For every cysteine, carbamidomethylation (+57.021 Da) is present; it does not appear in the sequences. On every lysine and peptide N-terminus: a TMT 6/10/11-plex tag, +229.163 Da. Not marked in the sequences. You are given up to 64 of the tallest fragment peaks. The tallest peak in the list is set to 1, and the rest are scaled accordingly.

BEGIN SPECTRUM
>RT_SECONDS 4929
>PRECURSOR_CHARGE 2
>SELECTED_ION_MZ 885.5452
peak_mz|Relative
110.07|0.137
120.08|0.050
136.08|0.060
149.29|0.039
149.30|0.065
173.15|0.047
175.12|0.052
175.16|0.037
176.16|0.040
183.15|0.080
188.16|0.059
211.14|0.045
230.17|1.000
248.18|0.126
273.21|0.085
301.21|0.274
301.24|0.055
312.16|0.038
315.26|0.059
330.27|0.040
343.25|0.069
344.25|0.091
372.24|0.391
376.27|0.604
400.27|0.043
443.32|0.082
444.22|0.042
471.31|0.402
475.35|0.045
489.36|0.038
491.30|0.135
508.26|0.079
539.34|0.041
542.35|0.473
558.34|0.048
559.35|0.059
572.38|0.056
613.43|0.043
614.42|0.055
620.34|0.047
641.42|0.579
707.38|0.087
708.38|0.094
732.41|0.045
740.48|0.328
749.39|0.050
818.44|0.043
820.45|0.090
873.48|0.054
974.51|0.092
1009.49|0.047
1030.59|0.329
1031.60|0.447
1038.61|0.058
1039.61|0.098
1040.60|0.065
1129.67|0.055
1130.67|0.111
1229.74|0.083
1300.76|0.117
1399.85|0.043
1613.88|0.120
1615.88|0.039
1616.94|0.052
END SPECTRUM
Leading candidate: AAVAVVPLLSEDK
Assignment confidence: 99%
Modifications: only the fixed ones; Molecular formula: C75[13C]8H142N16[15N]2O23; Precursor error: +3.1 ppm; Explained intensity: 62%; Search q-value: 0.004; Source protein: Zinc finger CCCH domain-containing protein 11A (Zc3h11a, Q6NZF1); Taxon: Mus musculus; Order taken from the database: P7-L8
Labelled peaks: cleaved tag = 230.17 | y1 = 376.27 | b5 = 641.42 | b4 = 542.35 | b3 = 471.31 | b2 = 372.24 | y7 = 1030.59 | b6 = 740.48 | b1 = 301.21 | y2 = 491.30 | a2 = 344.25 | y5 = 820.45 | y4 = 707.38 | a1 = 273.21 | a3 = 443.32 | PL-CO internal = 183.15 | y8 = 1129.67 | y3 = 620.34 | PL internal = 211.14

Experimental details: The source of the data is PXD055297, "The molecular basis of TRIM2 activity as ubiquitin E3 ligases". The study's record names Homo sapiens and Mus musculus. Sample details: method: TMT isobaric labelling, high pH reversed-phase fractionation, nanoLC-MS/MS DDA; fraction: fraction 3. The digesting enzyme was trypsin. Fragmentation technique: HCD.